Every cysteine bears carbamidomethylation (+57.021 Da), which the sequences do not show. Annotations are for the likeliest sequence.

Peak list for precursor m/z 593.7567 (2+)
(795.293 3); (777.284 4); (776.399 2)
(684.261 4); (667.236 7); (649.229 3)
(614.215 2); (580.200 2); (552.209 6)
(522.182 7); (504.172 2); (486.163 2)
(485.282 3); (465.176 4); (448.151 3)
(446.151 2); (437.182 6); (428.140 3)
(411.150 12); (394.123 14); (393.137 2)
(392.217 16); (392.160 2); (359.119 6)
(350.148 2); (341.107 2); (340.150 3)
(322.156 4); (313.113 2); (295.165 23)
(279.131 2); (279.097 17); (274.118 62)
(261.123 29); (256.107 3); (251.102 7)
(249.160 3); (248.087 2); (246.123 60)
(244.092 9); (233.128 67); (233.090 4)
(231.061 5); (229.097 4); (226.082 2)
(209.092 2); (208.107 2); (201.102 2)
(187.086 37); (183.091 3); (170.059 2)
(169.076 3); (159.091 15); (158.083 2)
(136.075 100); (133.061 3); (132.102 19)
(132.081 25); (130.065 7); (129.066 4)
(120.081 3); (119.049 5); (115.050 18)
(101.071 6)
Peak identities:
132.102,y1
295.165,y2
392.217,y3
274.118,b2
437.182,b3
552.209,b4
667.236,b5
795.293,b6
256.107,b2-18
649.229,b5-18
777.284,b6-18
246.123,a2
231.061,int(DD)
233.128,int(PY-28)
244.092,int(DQ)
251.102,int(YD-28)
261.123,int(PY)
279.097,int(YD)
322.156,int(WY-28)
350.148,int(WY)
359.119,int(DDQ)
394.123,int(YDD)
465.176,int(WYD)
522.182,int(YDDQ)
580.200,int(WYDD)
101.071,imm Q
136.075,imm Y
159.091,imm W
Likeliest peptide: SWYDDQPYI
ID confidence: toss-up
Competing matches: SWYDDQPYL [toss-up]

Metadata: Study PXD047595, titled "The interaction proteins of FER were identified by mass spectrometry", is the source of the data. Sample: Arabidopsis thaliana. Sample conditions: genotype: FER-GFP transgenic; treatment: FER-GFP pull-down. The protease here was trypsin. MS/MS on Q Exactive Plus, fragmentation by HCD.